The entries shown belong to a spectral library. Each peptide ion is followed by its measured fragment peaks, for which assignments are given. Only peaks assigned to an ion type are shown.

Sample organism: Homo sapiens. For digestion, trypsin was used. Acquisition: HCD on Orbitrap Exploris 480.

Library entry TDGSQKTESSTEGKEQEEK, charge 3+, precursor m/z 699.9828
129.102=1000 y1-H2O
130.086=242 y1-NH3
145.060=120 int. GS
147.112=475 y1
186.123=198 int. GK
189.086=321 a2
216.097=111 int. SQ
217.081=603 b2
258.110=103 int. EQ
258.144=274 y2-H2O
274.104=122 b3
276.154=452 y2
405.198=100 y3
424.210=250 y7++
479.724=112 y8-H2O++
488.736=113 y8++
533.258=159 y4
539.257=185 y9++
574.269=136 y10-NH3++
617.290=166 b6
626.282=247 b12++
627.958=363 y17+++
662.299=422 y5
666.300=145 y18+++
693.984=297 p-H2O+++
694.309=245 p-NH3+++
718.333=144 b7
741.334=251 y13++
790.390=154 y6
805.372=247 y14++
847.405=877 y7
932.432=110 y17-H2O++
941.433=364 y17++
958.441=131 y8-H2O
976.453=392 y8
998.955=114 y18++
1077.501=208 y9
1251.562=145 y11
Certainty: 99%